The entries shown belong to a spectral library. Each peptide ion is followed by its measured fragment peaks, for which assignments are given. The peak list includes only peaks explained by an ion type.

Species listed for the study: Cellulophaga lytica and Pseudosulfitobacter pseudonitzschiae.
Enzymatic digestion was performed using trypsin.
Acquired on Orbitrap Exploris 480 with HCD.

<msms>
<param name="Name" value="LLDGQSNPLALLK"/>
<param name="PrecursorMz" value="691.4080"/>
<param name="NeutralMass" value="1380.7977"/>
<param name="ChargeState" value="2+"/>
<peak_mz>129.102 147.113 199.181 227.176 260.197 301.115 342.202 373.279 414.198 444.319 654.456 768.500 855.531 983.587 1009.530 1040.613 1138.612 1155.637</peak_mz>
<I>8.4 14.3 84.6 29.2 16.1 8.7 14.8 10.0 5.9 15.4 38.1 16.4 51.6 8.0 6.8 34.6 7.9 100.0</I>
<assignment>"y1-H2O" "y1" "a2" "b2" "y2" "int(DGQ)" "b3" "y3" "int(LDGQ)" "y4" "y6" "y7" "y8" "y9" "b10" "y10" "y11-NH3" "y11"</assignment>
</msms>
Match confidence: 0.99

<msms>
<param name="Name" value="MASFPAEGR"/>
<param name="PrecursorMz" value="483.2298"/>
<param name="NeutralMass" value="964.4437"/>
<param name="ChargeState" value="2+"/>
<peak_mz>104.053 120.081 175.090 175.119 203.085 265.140 272.106 290.116 529.273 676.344 763.374 834.410</peak_mz>
<I>21.4 15.0 34.2 21.2 20.4 20.1 14.8 15.4 100.0 17.9 68.9 27.1</I>
<assignment>"M immonium" "F immonium" "a2" "y1" "b2" "y5^2" "b3-H2O" "b3" "y5" "y6" "y7" "y8"</assignment>
</msms>
Match confidence: 0.99

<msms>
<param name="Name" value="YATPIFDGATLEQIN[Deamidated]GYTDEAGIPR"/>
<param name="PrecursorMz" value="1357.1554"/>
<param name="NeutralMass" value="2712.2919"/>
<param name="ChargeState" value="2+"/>
<peak_mz>183.149 211.145 235.108 272.172 336.152 358.212 442.276 473.239 513.319 546.293 601.298 642.361 675.348 757.382 808.392 858.433 918.443 1021.490 1078.518 1181.064 1189.578 1190.081 1193.544 1306.631 1417.660 1434.693 1563.728 1676.812 1677.810 1777.879 1905.938</peak_mz>
<I>15.6 13.7 9.4 58.4 9.1 11.7 16.9 32.8 14.5 10.1 10.9 23.0 9.4 8.8 7.9 11.9 7.9 11.5 57.7 15.0 17.7 28.5 100.0 35.7 8.0 24.2 25.8 10.5 14.6 15.7 8.4</I>
<assignment>"int(PI-CO)" "int(PI)" "b2" "y2" "b3" "int(PIF)" "y4" "int(PIFD)" "y5" "b5" "int(PIFDGA)" "y6" "b6-H2O" "y7" "b7" "y8" "b9-H2O" "y9" "y10" "y22-NH3^2" "y22^2" "y22^2 M+1" "y11" "y12" "y13-NH3" "y13" "y14" "y15" "y15 M+1" "y16" "y18"</assignment>
</msms>
Match confidence: 0.99